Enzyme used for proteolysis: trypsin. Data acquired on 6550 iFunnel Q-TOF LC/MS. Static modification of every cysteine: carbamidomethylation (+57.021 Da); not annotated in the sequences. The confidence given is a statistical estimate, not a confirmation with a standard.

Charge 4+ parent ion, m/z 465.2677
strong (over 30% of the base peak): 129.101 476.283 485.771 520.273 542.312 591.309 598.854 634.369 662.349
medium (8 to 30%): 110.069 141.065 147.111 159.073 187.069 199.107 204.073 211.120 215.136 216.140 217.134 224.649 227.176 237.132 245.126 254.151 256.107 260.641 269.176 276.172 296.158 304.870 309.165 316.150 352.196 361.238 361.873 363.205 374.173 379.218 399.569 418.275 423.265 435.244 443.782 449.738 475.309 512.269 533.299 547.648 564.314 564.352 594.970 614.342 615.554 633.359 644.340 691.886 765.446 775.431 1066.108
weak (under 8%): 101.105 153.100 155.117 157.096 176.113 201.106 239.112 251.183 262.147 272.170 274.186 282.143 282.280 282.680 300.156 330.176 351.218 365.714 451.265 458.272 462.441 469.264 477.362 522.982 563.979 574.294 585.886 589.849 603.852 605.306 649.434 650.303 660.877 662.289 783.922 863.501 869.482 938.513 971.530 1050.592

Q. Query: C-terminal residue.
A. Lysine, written K.

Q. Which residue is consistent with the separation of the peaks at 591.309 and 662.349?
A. The gap amounts to 71.040; the matching residue is alanine (A) at residue mass 71.037.

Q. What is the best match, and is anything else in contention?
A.
#1 KFSLDALITHVLPFEK, very high, 99%

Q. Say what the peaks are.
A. 542.31 -> y9++, 129.10 -> y1-H2O, 598.85 -> y10++, 634.37 -> y11++, 662.35 -> b6, 591.31 -> b5, 476.28 -> b4, 485.77 -> y8++, 520.27 -> y4, 435.24 -> y7++, 691.89 -> y12++, 276.17 -> b2, 361.87 -> y9+++, 147.11 -> y1, 399.57 -> y10+++, 363.21 -> b3, 379.22 -> b7-H2O++, 352.20 -> internal-ITH, 316.15 -> internal-SLD, 296.16 -> b5++, 237.13 -> internal-HV, 633.36 -> y5, 260.64 -> y4++, 110.07 -> immonium H, 227.18 -> internal-LI, 775.43 -> b7, 644.34 -> b6-H2O, 187.07 -> internal-DA, 245.13 -> internal-PF, 533.30 -> y9-H2O++, 217.13 -> internal-PF-CO, 215.14 -> internal-IT, 589.85 -> y10-H2O++, 239.11 -> internal-TH, 101.11 -> a1, 458.27 -> b4-H2O, 660.88 -> b12-H2O++, 869.48 -> y7, 574.29 -> b5-NH3, 451.27 -> internal-ITHV, 300.16 -> internal-LDA